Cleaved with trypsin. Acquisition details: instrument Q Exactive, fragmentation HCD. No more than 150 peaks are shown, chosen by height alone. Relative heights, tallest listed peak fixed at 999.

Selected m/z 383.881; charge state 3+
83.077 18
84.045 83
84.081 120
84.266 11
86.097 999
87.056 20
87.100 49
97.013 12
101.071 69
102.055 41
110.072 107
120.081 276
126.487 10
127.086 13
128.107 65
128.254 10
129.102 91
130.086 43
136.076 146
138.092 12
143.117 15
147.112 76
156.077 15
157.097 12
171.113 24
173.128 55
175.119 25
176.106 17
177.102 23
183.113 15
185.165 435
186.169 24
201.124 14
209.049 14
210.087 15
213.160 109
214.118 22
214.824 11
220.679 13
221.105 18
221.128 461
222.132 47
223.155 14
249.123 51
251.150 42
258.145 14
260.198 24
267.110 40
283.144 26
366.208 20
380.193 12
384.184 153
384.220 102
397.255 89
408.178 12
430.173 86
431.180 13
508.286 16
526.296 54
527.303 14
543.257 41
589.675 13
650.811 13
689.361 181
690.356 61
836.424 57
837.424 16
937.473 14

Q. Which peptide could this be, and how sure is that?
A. LVTFYEHLK (confidence 99%)

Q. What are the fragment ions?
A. immonium L/I (86.097) | int. TF-28 (221.128) | a(2) (185.165) | immonium F (120.081) | y(5) (689.361) | immonium Y (136.076) | immonium K-17 (84.081) | b(2) (213.160) | immonium H (110.072) | y(1)-18 (129.102) | y(3) (397.255) | int. YEH (430.173) | immonium E-18 (84.045) | y(1) (147.112) | y(6) (836.424) | int. VT-28 (173.128) | y(4) (526.296) | int. TF (249.123) | immonium L/I iso1 (87.100) | int. TF-28 iso1 (222.132) | y(1)-17 (130.086) | int. HL (251.150) | immonium E (102.055) | int. YEHL (543.257) | int. EH (267.110) | y(2) (260.198) | a(2) iso1 (186.169) | y(4)-18 (508.286) | y(6) iso1 (837.424) | int. VT-18 (183.113) | y(7) (937.473) | int. VT (201.124) | int. HL-28 (223.155) | y(4) iso1 (527.303) | int. YEH iso1 (431.180) | int. EHL (380.193)

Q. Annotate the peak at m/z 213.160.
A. mz=213.160; ion=b(2); description=the first 2 residues (LV), charge 1+

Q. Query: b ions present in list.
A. b2.

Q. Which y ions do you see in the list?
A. y1, y2, y3, y4, y5, y6 and y7.